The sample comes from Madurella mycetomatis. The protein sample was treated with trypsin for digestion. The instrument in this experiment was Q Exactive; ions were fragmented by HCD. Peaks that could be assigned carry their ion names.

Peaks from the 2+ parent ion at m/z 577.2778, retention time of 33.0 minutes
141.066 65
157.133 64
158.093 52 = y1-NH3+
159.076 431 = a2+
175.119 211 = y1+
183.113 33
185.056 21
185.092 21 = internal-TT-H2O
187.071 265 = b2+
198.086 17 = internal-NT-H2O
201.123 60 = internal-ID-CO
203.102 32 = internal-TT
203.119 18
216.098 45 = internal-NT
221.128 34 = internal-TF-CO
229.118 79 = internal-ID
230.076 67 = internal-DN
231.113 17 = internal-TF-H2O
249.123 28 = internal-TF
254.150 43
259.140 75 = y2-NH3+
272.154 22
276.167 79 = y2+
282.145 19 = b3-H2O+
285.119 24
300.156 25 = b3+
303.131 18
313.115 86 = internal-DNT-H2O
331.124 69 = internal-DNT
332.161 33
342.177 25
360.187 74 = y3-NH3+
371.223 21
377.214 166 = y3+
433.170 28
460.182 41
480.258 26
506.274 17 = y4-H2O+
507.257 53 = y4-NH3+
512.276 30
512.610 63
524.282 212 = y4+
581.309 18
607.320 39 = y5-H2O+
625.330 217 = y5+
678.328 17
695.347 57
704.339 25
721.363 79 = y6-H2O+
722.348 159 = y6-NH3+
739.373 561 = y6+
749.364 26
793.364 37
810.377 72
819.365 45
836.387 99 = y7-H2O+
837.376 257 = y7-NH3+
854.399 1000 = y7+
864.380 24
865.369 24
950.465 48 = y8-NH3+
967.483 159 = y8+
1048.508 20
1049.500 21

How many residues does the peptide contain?
10 residues.

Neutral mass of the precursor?
The expression (m/z − 1.00728) × 2 evaluates to 1152.541 Da.

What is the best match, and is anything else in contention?
DAIDNTFTTR
Conf.: almost certain, 99%
Other candidates: n/a

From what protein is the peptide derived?
40S ribosomal protein S4 (MMYC01_200788, A0A175WHN2), residues 212 to 221.

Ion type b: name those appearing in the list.
b2 and b3.

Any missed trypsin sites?
Missed sites: 0.

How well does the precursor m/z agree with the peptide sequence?
The error is -0.1 ppm relative to the theoretical m/z of 577.2778.